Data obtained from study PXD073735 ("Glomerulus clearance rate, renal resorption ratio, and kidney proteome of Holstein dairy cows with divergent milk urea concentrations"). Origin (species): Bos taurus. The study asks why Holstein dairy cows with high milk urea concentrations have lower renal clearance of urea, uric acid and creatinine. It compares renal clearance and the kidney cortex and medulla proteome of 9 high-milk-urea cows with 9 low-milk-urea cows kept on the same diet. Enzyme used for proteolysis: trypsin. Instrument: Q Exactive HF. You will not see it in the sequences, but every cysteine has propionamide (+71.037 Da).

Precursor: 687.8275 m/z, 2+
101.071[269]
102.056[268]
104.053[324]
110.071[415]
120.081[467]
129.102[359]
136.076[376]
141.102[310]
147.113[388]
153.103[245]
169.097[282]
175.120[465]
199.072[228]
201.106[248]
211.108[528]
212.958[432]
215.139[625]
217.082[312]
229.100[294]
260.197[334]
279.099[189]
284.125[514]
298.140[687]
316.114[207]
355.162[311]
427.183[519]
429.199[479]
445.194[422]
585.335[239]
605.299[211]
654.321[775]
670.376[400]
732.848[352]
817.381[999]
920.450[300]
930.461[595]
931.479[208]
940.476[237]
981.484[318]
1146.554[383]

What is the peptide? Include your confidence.
- (+42.01)-SVSELYSQYTR, probability 0.99

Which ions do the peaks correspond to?
Imm-Q = 101.071, a1 = 102.056, Imm-Y = 136.076, y1 = 175.120, b2-H2O = 211.108, b3-H2O = 298.140, b4-H2O = 427.183, b4 = 445.194, y5 = 654.321, y6 = 817.381, y7 = 930.461, y9 = 1146.554